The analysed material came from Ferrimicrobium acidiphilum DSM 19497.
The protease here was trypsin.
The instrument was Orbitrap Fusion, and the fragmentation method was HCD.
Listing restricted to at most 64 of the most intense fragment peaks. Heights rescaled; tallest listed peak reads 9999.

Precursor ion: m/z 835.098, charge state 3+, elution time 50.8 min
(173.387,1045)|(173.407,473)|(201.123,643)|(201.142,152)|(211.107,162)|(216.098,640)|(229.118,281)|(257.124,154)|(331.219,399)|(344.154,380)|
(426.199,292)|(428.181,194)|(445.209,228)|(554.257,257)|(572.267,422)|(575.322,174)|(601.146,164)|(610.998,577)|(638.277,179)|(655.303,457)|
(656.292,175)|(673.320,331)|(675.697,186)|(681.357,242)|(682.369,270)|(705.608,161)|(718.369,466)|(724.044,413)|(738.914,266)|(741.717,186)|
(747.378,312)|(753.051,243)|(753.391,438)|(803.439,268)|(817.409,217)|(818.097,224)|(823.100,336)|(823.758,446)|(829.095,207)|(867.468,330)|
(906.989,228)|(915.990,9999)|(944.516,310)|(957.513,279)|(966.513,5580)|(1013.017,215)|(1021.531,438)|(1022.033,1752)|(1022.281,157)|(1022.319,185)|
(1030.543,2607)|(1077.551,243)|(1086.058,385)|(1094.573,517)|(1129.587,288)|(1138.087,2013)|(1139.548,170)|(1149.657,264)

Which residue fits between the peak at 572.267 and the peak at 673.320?
gap=101.053; residue=threonine (T); residue mass=101.048

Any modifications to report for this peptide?
No modifications to list.

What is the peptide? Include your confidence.
1. EVSQQTPQEIVDLIASTFADRR - very strong, 99%

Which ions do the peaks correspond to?
331.219,y2 +RR
575.322,y10++
682.369,y12++ +VD
738.914,y13++ +I
803.439,y14++ +E
867.468,y15++ +Q
915.990,y16++ +P
966.513,y17++ +T
1030.543,y18++ +Q
1094.573,y19++ +Q
1138.087,y20++ +S
229.118,b2 +EV
572.267,b5 +SQQ
673.320,b6 +T
906.989,y16-H2O++
957.513,y17-H2O++
1021.531,y18-H2O++
1022.033,y18-NH3++
1086.058,y19-NH3++
1129.587,y20-NH3++
211.107,b2-H2O
426.199,b4-H2O
554.257,b5-H2O
655.303,b6-H2O
656.292,b6-NH3
201.123,a2
829.095,prec-H2O+++
216.098,SQ internal
257.124,QQ internal

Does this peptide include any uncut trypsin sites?
Total missed: 1 (after R21).